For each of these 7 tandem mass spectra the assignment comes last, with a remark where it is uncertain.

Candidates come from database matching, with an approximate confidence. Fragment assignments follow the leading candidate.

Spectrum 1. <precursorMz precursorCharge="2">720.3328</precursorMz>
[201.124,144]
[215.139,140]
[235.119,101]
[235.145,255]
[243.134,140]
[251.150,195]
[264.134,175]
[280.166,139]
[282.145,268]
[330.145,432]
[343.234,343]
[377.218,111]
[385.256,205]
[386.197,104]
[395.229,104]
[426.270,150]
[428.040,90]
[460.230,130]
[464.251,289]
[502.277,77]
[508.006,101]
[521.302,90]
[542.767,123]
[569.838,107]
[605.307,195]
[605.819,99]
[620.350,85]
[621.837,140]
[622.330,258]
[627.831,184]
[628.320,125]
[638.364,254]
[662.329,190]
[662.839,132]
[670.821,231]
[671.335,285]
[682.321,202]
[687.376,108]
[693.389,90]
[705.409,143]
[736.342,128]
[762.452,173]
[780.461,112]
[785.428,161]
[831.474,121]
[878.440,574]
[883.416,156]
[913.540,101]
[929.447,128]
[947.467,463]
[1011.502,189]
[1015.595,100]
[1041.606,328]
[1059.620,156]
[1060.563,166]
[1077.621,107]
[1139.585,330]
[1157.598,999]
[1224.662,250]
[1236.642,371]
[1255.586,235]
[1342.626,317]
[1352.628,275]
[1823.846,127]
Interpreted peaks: 1157.598 y11-H3PO4, 878.440 y8, 947.467 y9-H3PO4, 343.234 y3, 464.251 b5-H3PO4, 1352.628 y12, 282.145 b3, 1255.586 y11, 682.321 y6, 627.831 y12-H3PO4++, 264.134 b3-H2O, 426.270 y4-H3PO4, 780.461 y8-H3PO4, 377.218 b4-H2O, 395.229 b4
Leading candidate: SPPLS[+79.9663]PVGTT[+79.9663]PVK
Probability correct: 95%
Monoisotopic mass: 1438.6510 Da; Mass error: +0.0 ppm; Share of listed intensity explained: 35%; Source protein: Ashwin (C2orf49, Q9BVC5); Location: 189-201; Organism: Homo sapiens

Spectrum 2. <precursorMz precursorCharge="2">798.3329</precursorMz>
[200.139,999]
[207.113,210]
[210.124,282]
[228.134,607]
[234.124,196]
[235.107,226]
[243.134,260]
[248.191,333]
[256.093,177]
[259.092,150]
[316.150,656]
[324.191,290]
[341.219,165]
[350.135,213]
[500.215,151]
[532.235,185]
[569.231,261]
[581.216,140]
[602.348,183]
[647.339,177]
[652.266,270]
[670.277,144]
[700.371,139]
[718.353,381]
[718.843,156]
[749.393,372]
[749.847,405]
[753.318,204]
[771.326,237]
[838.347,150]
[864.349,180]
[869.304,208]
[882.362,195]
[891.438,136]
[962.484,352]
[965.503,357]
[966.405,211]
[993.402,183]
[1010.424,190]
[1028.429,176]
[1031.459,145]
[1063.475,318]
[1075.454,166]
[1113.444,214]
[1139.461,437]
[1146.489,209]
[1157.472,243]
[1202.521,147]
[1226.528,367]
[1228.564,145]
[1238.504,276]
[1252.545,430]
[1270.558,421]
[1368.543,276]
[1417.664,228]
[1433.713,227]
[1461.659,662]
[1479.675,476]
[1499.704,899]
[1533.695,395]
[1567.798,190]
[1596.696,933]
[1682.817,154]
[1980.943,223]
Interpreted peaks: 200.139 a2, 228.134 b2, 1270.558 y11-H3PO4, 324.191 b3-NH3, 210.124 b2-H2O, 1368.543 y11, 569.231 y5-H3PO4, 1157.472 y10-H3PO4, 771.326 y7-H3PO4, 869.304 y7, 1028.429 y9-H3PO4, 341.219 b3, 500.215 y4, 670.277 y6-H3PO4
Leading candidate: QVIEEQTTS[+79.9663]HESQ
Probability correct: 55%
Not ruled out: QVIEEQTTSHES[+79.9663]Q 40%
Source protein: MAP kinase-activated protein kinase 5 (MAPKAPK5, Q8IW41); Location: 461-473; Organism: Homo sapiens

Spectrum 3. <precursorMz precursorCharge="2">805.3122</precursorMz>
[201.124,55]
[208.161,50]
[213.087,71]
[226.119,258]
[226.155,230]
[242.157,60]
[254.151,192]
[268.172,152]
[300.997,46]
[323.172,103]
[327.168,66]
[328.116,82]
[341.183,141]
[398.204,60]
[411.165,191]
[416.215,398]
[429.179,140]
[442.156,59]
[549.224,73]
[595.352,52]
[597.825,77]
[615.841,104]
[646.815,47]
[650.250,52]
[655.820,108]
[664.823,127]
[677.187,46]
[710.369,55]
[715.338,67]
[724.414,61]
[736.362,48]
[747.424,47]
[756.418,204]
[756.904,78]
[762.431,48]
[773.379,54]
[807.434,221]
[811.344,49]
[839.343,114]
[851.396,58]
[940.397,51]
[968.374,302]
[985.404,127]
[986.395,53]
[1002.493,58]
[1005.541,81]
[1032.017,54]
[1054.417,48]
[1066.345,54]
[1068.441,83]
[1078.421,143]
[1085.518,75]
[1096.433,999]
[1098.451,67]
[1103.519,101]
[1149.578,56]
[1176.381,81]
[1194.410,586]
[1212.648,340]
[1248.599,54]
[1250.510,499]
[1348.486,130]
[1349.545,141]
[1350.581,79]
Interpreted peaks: 1096.433 b10-H3PO4, 1194.410 b10, 1250.510 b12-H3PO4, 416.215 y5, 968.374 b9-H3PO4, 226.119 internal QP, 254.151 internal PGV, 411.165 internal ASDH, 341.183 internal PGVS, 429.179 b4-H3PO4, 1348.486 b12, 839.343 b8-H3PO4, 1176.381 b10-H2O, 398.204 y5-H2O, 1066.345 b9
Leading candidate: [-17.0265]-QFST[+79.9663]ASDHEQPGVSG
Probability correct: 35%
Not ruled out: [-17.0265]-QFSTAS[+79.9663]DHEQPGVSG 30%; [-17.0265]-QFS[+79.9663]TASDHEQPGVSG 25%
Source protein: TBC1 domain family member 9B (TBC1D9B, Q66K14); Location: 1236-1250; Organism: Homo sapiens

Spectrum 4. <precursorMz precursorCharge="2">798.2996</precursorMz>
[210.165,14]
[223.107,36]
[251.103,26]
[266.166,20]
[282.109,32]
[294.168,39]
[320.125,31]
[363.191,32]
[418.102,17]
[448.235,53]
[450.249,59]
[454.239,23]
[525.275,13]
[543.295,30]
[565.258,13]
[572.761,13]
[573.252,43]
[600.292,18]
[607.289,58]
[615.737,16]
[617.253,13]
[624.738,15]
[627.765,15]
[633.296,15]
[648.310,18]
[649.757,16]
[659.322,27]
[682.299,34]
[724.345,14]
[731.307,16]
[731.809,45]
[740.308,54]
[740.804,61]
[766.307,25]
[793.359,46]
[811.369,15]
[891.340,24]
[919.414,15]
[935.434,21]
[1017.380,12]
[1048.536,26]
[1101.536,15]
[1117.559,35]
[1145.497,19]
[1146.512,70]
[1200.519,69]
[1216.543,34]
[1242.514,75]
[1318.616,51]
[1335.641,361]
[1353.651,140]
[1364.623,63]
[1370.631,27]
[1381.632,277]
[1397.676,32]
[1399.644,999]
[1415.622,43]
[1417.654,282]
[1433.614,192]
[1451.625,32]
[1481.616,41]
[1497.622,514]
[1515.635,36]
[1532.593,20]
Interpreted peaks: 607.289 y5, 294.168 b2, 363.191 b3-H3PO4, 891.340 b7-H3PO4, 724.345 b6-H3PO4
Leading candidate: RHS[+79.9663]HSHS[+79.9663]PM[+15.9949]STR
Probability correct: 55%
Not ruled out: RHSHS[+79.9663]HS[+79.9663]PM[+15.9949]STR 25%

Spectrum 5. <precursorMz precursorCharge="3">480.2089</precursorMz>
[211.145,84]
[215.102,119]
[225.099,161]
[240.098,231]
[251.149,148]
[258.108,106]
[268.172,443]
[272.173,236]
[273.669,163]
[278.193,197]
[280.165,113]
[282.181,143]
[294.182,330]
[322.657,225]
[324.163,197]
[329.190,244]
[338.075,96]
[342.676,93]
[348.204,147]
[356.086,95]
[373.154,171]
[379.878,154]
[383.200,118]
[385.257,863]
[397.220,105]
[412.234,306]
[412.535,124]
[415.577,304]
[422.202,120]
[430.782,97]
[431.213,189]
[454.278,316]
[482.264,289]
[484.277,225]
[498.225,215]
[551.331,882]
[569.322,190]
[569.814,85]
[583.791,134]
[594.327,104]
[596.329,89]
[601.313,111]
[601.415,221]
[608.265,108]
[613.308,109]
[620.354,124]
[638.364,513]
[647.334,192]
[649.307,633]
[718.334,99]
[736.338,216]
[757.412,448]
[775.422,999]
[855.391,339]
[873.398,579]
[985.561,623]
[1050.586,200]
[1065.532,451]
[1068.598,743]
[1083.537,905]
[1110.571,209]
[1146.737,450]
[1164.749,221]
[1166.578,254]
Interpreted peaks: 775.422 y7-H3PO4, 1083.537 y9, 551.331 y5-H3PO4, 385.257 y3, 649.307 y5, 985.561 y9-H3PO4, 873.398 y7, 638.364 y6-H3PO4, 1065.532 y9-H2O, 855.391 y7-H2O, 454.278 y4-H3PO4, 1166.578 y10-H3PO4, 736.338 y6, 225.099 internal HS, 251.149 internal LH, 348.204 internal PLH, 583.791 y10-H3PO4++, 258.108 b3-H3PO4, 718.334 y6-H2O, 338.075 b3-H2O, 356.086 b3, 211.145 internal PL
Leading candidate: SST[+79.9663]PLHSPS[+79.9663]PIR
Probability correct: 85%
Not ruled out: S[+79.9663]STPLHSPS[+79.9663]PIR 10%
Monoisotopic mass: 1437.6055 Da; Mass error: -0.4 ppm; Share of listed intensity explained: 50%; Source protein: BAG family molecular chaperone regulator 3 (BAG3, O95817); Location: 283-294; Organism: Homo sapiens

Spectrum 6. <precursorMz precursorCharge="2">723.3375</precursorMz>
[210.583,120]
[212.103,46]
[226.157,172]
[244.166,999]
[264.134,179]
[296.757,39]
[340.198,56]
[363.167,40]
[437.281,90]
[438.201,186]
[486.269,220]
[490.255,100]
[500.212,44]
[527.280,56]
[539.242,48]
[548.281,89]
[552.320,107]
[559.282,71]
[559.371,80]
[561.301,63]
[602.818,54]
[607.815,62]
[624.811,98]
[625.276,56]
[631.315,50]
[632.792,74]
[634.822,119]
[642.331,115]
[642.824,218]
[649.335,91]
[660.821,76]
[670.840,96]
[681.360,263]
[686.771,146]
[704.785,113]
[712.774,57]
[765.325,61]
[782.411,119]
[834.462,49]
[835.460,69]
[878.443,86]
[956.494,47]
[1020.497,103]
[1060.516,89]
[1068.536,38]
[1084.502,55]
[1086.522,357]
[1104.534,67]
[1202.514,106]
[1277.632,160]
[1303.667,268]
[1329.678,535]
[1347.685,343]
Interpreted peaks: 244.166 y2, 681.360 y7, 438.201 b4-H3PO4, 226.157 y2-H2O, 782.411 y8, 1202.514 b11, 1104.534 b11-H3PO4, 561.301 y11++, 765.325 b6, 340.198 internal PNK, 602.818 y12-H3PO4++, 500.212 b9-NH3++
Leading candidate: [+42.0106]-TT[+79.9663]PNKTPPGADPK
Probability correct: 90%
Not ruled out: [+42.0106]-T[+79.9663]TPNKTPPGADPK 5%
Monoisotopic mass: 1444.6599 Da; Mass error: +0.4 ppm; Share of listed intensity explained: 31%; Source protein: Anaphase-promoting complex subunit 10 (ANAPC10, Q9UM13); Location: 2-14; Organism: Homo sapiens

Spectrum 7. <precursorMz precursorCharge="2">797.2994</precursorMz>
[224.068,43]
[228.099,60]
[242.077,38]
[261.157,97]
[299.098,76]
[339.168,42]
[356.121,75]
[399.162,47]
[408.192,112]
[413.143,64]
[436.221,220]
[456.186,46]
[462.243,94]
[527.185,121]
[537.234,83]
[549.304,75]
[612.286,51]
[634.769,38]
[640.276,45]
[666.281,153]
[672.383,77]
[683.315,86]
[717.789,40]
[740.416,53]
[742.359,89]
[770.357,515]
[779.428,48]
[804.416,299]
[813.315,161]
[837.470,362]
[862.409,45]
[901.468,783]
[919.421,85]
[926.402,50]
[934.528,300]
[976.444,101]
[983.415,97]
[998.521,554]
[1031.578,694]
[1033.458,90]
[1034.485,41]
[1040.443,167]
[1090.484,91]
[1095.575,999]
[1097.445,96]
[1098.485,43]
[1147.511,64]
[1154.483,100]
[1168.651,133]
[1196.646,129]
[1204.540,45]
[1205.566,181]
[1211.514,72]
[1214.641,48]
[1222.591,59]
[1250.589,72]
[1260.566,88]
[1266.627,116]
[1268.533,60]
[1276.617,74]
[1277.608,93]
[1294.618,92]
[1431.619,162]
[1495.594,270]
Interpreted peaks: 1040.443 y9, 813.315 y6, 666.281 y5, 408.192 y3, 976.444 y9-CH4SO, 1154.483 y11, 983.415 y8, 261.157 y2, 1090.484 y11-CH4SO, 683.315 b10-H3PO4, 919.421 y8-CH4SO, 537.234 y4, 1211.514 y12, 1147.511 y12-CH4SO, 1268.533 y13, 228.099 b3-H3PO4, 926.402 y7, 399.162 b6-H3PO4, 456.186 b7-H3PO4, 634.769 y13++
Leading candidate: AS[+79.9663]SGGGGGGLM[+15.9949]EEM[+15.9949]NK
Probability correct: 60%
Not ruled out: ASS[+79.9663]GGGGGGLM[+15.9949]EEM[+15.9949]NK 40%
Source protein: Ena/VASP-like protein (EVL, Q9UI08); Location: 258-273; Organism: Homo sapiens

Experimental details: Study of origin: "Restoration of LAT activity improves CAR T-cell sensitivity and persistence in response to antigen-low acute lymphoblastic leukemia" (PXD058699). The sample originates from Homo sapiens. Enzymatic digestion was performed using trypsin. Instrument of acquisition: Q Exactive HF-X. Processing: isotope clusters collapsed and converted to charge 1; other peaks left as measured.